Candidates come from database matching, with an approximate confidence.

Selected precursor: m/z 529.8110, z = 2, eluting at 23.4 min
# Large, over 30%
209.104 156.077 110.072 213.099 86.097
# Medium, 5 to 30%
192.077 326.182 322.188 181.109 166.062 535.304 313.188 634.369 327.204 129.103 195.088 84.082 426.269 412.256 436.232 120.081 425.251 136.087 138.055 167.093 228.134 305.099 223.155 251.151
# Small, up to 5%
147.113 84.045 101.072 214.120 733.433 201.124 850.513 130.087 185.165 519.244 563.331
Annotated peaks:
ion	m/z
y1+	156.077
y2+	213.099
y3+	326.182
y4+	425.251
y8+	850.513
b2+	209.104
b3+	322.188
b4+	436.232
b5+	535.304
b6+	634.369
b7+	733.433
y2-H2O+	195.088
a2+	181.109
internal-NV	214.120
internal-HI-CO	223.155
internal-IN	228.134
internal-HI	251.151
internal-NVV	313.188
internal-INV	327.204
internal-NVVV	412.256
internal-INVV	426.269
imm(L/I)	86.097
imm(H)	110.072
Peptide: AHINVVVIGH (confidence 99%)
Modifications: none
Formula: C48H79N15O12
Theoretical neutral mass: 1057.6033 Da
Share of listed intensity explained: 81%
Measured neutral mass: 1057.607 Da
Stretches of unproven order: A1-H2

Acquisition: Organism: Sordaria macrospora. Mycelium (liquid SWG, 4 days) or ascospores (solid SWG, 9-12 days) ground in liquid nitrogen, lysed; 12% SDS-PAGE lanes cut into 6 slices, in-gel digestion, C18 STAGE tips; nanoLC C18 on Q Exactive HF, data-dependent top-10 HCD. Sample conditions: genotype: wild type; medium: SWG medium. Proteins were proteolysed with trypsin. Instrument: Q Exactive HF; fragmentation: HCD.